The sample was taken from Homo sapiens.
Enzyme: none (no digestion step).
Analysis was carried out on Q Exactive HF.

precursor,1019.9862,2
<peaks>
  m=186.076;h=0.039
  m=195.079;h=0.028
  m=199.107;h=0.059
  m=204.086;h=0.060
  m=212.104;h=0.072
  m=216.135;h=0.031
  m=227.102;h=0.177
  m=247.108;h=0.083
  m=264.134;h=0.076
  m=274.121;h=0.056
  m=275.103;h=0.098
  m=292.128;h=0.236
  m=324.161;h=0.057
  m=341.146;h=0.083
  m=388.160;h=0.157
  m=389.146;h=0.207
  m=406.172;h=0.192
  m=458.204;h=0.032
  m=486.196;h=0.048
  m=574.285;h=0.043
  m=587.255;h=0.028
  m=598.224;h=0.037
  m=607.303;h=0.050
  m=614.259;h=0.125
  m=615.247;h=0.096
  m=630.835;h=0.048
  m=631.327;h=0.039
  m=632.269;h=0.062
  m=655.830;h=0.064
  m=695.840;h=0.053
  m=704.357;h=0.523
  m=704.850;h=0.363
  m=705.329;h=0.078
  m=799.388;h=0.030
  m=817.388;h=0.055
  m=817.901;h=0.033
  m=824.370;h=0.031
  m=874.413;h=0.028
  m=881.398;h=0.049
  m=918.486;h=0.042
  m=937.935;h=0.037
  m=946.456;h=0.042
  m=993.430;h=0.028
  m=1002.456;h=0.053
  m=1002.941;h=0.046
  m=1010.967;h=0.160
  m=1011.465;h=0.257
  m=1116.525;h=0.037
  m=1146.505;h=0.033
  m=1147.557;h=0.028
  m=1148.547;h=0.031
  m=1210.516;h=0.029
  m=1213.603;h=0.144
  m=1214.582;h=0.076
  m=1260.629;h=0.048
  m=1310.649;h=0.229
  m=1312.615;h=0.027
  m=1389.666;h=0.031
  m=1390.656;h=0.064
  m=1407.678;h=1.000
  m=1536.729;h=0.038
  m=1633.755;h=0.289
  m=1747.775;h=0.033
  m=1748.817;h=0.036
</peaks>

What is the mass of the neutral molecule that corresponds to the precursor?
M = (m/z − 1.00728) × 2 = 2037.958 Da.

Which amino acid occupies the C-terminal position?
E, glutamate.

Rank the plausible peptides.
QYNPEPPPPRTHYSNIE, probability 99%

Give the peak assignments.
int. PE-CO 199.107 | int. NP 212.104 | int. PE 227.102 | a2 264.134 | b2-H2O 274.121 | b2-NH3 275.103 | b2 292.128 | int. NPE 341.146 | b3-H2O 388.160 | b3-NH3 389.146 | b3 406.172 | b4-NH3 486.196 | y10^2 607.303 | b5-H2O 614.259 | b5-NH3 615.247 | b5 632.269 | y11^2 655.830 | y12-NH3^2 695.840 | y12^2 704.357 | y14^2 817.388 | b14-NH3^2 824.370 | y15^2 874.413 | b15-NH3^2 881.398 | b16-NH3^2 937.935 | b16^2 946.456 | b9-H2O 1002.456 | parent-H2O^2 1010.967 | parent-NH3^2 1011.465 | y9 1116.525 | y10 1213.603 | y11 1310.649 | y12-H2O 1389.666 | y12-NH3 1390.656 | y12 1407.678 | y13 1536.729

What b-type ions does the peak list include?
b2, b3, b5 and b16.